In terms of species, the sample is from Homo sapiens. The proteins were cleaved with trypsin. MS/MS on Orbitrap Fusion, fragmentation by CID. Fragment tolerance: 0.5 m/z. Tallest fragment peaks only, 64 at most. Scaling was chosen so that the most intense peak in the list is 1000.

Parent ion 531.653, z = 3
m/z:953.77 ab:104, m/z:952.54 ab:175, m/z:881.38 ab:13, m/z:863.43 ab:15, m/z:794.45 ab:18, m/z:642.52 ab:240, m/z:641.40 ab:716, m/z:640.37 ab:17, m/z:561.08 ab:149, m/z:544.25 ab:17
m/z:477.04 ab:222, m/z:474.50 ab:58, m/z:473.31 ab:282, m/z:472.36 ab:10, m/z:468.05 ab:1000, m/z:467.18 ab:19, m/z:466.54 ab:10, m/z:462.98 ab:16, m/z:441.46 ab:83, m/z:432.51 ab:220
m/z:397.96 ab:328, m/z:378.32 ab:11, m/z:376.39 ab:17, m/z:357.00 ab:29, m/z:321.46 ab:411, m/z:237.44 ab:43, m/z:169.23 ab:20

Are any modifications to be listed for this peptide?
Yes. Present: a TMT 6/10/11-plex tag on the N-terminus, acetylation on K5 and a TMT 6/10/11-plex tag on K11.

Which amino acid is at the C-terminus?
K (lysine).

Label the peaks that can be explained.
473.31 -> y2, 237.44 -> y2++, 641.40 -> y4, 321.46 -> y4++, 357.00 -> y5++, 794.45 -> b5, 397.96 -> b5++, 441.46 -> b6++, 952.54 -> b7, 477.04 -> b7++, 561.08 -> b9++, 432.51 -> b6-H2O++, 474.50 -> y2 M+1, 642.52 -> y4 M+1

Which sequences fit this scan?
[TMT6plex]-PEPAK[Acetyl]SAPAPK[TMT6plex] 0.99

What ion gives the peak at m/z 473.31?
The peak at m/z 473.31 comes from y2, that is, the last 2 residues (PK), charge 1+.

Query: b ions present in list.
b5, b6, b7 and b9.

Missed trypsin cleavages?
None present.

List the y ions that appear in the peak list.
y2, y4 and y5.